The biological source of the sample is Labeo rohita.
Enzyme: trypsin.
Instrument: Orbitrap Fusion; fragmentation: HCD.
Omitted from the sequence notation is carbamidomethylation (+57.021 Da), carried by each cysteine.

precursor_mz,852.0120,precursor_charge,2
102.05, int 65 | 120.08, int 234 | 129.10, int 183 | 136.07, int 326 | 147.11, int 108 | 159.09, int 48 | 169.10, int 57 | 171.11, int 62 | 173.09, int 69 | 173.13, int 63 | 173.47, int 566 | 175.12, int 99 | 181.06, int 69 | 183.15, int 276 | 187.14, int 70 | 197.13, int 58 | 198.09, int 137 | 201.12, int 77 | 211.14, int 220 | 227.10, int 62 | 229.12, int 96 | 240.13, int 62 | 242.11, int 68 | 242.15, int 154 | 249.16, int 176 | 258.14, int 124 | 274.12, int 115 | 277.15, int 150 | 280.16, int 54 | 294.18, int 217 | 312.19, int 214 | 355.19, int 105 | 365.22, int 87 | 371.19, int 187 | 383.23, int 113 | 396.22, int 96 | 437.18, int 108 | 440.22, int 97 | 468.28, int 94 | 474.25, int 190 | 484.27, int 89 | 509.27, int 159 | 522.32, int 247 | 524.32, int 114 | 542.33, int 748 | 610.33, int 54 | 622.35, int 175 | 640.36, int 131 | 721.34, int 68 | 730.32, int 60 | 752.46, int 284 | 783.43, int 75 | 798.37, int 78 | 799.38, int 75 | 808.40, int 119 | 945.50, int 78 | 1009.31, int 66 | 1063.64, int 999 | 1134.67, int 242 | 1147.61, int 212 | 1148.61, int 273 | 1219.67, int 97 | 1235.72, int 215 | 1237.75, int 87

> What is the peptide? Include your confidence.
LGSPITAPLTPIPGLQK - confident

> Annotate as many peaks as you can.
{"1063.64": "y10", "542.33": "y5", "752.46": "y7", "1134.67": "y11", "294.18": "internal PIT-H2O", "1235.72": "y12", "312.19": "internal PIT", "129.10": "y1-H2O", "622.35": "b7-H2O", "640.36": "b7", "258.14": "b3", "383.23": "internal PITA", "147.11": "y1", "355.19": "b4", "396.22": "internal PGLQ", "468.28": "b5", "242.11": "internal GSP", "171.11": "b2", "240.13": "b3-H2O"}

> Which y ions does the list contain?
y1, y5, y7, y10, y11 and y12.

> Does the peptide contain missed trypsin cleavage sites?
No site was missed.

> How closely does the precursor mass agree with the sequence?
From the calculated m/z, 852.0087, an error of +3.8 ppm follows.